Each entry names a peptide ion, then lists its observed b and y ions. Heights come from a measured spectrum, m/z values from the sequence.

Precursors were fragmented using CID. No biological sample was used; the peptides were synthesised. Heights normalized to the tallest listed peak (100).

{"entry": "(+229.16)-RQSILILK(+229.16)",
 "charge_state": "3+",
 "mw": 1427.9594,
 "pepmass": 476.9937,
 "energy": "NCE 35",
 "peaks": [[414.810,100,"y5(2+)"],[470.811,99,"b6(2+)"],[489.360,95,"y2"],[376.276,78,"y1"],[602.444,51,"y3"],[527.353,44,"b7(2+)"],[357.727,26,"b4(2+)"],[715.528,24,"y4"],[301.726,18,"y3(2+)"],[827.530,17,"b5"],[714.446,13,"b4"],[828.612,10,"y5"],[358.268,8,"y4(2+)"],[940.614,8,"b6"],[458.326,7,"y6(2+)"],[257.669,5,"b2(2+)"],[601.362,5,"b3"],[245.184,4,"y2(2+)"],[386.271,4,"b1"],[915.644,2,"y6"],[1053.698,2,"b7"],[193.639,1,"b1(2+)"],[514.330,1,"b2"]]}

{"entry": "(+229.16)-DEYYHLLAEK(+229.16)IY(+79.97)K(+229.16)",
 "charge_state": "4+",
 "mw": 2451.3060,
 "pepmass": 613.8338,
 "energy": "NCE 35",
 "peaks": [[701.909,100,"y7(2+)"],[469.216,92,"b5(2+)"],[582.300,87,"b7(2+)"],[758.451,53,"y8(2+)"],[645.367,39,"y6(2+)"],[800.366,39,"b4"],[525.758,34,"b6(2+)"],[574.315,25,"b10(3+)"],[703.379,20,"y12(3+)"],[545.327,15,"y4(2+)"],[732.389,8,"y3"],[551.656,7,"y9(3+)"],[637.303,7,"b3"],[682.340,7,"b9(2+)"],[619.305,6,"y2"],[937.425,6,"b5"],[474.240,4,"b2"],[660.365,4,"y11(3+)"],[826.981,4,"y9(2+)"],[376.276,3,"y1"],[606.011,3,"y10(3+)"],[617.819,3,"b8(2+)"],[345.197,2,"b1"],[468.275,2,"y7(3+)"],[505.970,2,"y8(3+)"],[693.020,2,"b12(3+)"],[366.698,1,"y3(2+)"]]}

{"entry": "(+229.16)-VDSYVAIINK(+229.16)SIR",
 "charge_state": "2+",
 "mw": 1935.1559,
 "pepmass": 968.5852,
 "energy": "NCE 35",
 "peaks": [[746.956,100,"y11(2+)"],[1143.741,84,"y8"],[1492.905,77,"y11"],[864.466,65,"b6"],[444.266,64,"b2"],[694.361,55,"b4"],[793.429,55,"b5"],[1072.704,38,"y7"],[1242.810,37,"y9"],[846.536,33,"y5"],[1607.932,31,"y12"],[881.529,23,"b12(2+)"],[531.298,19,"b3"],[977.551,17,"b7"],[1405.873,17,"y10"],[824.987,16,"b11(2+)"],[781.471,15,"b10(2+)"],[1090.635,14,"b8"],[732.493,13,"y4"],[1762.052,11,"b12"],[804.470,10,"y12(2+)"],[329.239,9,"b1"],[703.440,5,"y10(2+)"],[1204.677,5,"b9"],[1561.935,5,"b10"],[375.235,4,"y3"],[621.908,4,"y9(2+)"],[1648.967,4,"b11"],[536.856,2,"y7(2+)"],[572.374,2,"y8(2+)"],[288.203,1,"y2"],[480.314,1,"y6(2+)"]]}

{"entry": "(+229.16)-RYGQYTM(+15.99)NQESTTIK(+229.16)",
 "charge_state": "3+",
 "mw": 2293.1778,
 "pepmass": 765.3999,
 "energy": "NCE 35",
 "peaks": [[778.487,100,"y5"],[376.276,80,"y1"],[590.407,80,"y3"],[489.360,60,"y2"],[691.455,60,"y4"],[694.335,60,"b9(2+)"],[734.415,40,"b4"],[852.896,40,"b12(2+)"],[903.420,40,"b13(2+)"],[907.530,40,"y6"],[630.306,20,"b8(2+)"],[802.372,20,"b11(2+)"],[959.962,20,"b14(2+)"]]}

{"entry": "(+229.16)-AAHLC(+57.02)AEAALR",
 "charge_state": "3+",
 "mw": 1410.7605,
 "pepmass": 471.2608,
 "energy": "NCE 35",
 "peaks": [[509.303,100,"b3"],[630.357,59,"y6"],[391.713,53,"b5(2+)"],[790.388,46,"y7"],[452.239,40,"y8(2+)"],[255.155,37,"b3(2+)"],[559.320,31,"y5"],[311.697,24,"b4(2+)"],[527.271,23,"b8(2+)"],[372.244,18,"b2"],[395.697,17,"y7(2+)"],[430.277,17,"y4"],[491.753,16,"b7(2+)"],[562.790,16,"b9(2+)"],[622.387,16,"b4"],[427.231,14,"b6(2+)"],[359.240,7,"y3"],[903.472,6,"y8"],[175.119,5,"y1"],[288.203,3,"y2"],[301.207,2,"b1"],[619.332,2,"b10(2+)"],[520.769,1,"y9(2+)"],[556.287,1,"y10(2+)"]]}

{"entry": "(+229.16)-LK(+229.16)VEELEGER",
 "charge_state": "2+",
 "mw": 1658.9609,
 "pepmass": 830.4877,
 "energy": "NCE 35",
 "peaks": [[1299.792,100,"b7"],[1057.666,74,"b5"],[743.432,71,"b9(2+)"],[603.310,62,"y5"],[1485.856,61,"b9"],[361.183,54,"y3"],[732.352,53,"y6"],[928.623,50,"b4"],[650.400,36,"b7(2+)"],[799.581,33,"b3"],[700.512,29,"b2"],[1317.721,26,"y9"],[960.463,25,"y8"],[1170.750,22,"b6"],[585.879,19,"b6(2+)"],[861.395,18,"y7"],[659.364,17,"y9(2+)"],[529.337,16,"b5(2+)"],[678.911,12,"b8(2+)"],[343.254,9,"b1"],[490.226,9,"y4"],[1356.814,7,"b8"],[304.162,2,"y2"]]}

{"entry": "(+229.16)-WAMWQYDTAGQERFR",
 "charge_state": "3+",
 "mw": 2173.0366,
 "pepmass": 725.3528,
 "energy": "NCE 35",
 "peaks": [[482.752,100,"y8(2+)"],[618.327,56,"b3"],[1210.555,51,"b7"],[879.904,39,"y14(2+)"],[932.465,33,"b5"],[804.406,25,"b4"],[487.287,21,"b2"],[1000.470,19,"b14(2+)"],[964.496,18,"y8"],[844.386,15,"y13(2+)"],[416.250,14,"b1"],[926.936,11,"b13(2+)"],[239.648,10,"y3(2+)"],[322.187,9,"y2"],[792.411,8,"y6"],[478.288,7,"y3"],[778.866,7,"y12(2+)"],[396.709,6,"y6(2+)"],[540.265,6,"y9(2+)"],[1095.528,6,"b6"],[621.797,5,"y10(2+)"],[685.826,5,"y11(2+)"],[432.228,4,"y7(2+)"],[863.448,4,"y7"],[1696.763,4,"b12"],[607.331,3,"y4"],[1079.523,3,"y9"],[304.169,2,"y4(2+)"],[735.390,2,"y5"],[1242.586,2,"y10"],[1311.603,2,"b8"],[368.198,1,"y5(2+)"],[1382.640,1,"b9"]]}